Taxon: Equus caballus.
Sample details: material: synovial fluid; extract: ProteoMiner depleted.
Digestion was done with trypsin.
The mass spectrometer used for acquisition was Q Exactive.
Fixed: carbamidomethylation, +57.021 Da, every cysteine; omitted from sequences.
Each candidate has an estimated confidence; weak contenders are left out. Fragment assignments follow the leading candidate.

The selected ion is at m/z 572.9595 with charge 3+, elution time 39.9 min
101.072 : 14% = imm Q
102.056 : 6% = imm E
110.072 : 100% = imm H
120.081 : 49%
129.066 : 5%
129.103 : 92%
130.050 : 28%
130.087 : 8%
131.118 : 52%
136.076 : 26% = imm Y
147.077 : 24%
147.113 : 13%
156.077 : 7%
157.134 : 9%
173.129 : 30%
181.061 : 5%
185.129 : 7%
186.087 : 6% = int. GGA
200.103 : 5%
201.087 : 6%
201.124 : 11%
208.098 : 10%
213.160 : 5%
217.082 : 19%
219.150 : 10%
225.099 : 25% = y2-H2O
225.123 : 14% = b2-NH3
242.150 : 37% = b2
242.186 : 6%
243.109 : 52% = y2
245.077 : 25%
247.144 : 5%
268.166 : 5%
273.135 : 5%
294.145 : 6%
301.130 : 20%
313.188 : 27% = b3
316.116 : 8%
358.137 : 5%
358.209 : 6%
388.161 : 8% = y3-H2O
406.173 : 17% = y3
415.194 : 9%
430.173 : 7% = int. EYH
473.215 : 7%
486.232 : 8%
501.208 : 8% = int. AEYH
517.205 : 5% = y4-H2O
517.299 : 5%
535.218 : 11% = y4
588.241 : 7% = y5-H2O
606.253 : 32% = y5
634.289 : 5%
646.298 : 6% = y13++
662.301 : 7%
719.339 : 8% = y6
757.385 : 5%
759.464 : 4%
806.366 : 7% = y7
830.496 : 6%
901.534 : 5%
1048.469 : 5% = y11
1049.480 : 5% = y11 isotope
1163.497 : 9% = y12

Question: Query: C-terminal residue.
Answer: That is serine (S).

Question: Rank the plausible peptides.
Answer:
1. LQALKDGGGASLAEYHS | almost certain, 99%

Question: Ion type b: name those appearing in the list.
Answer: b2 and b3.

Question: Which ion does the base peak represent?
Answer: The peak at m/z 110.072 is assigned to imm H, which represents the immonium ion of histidine.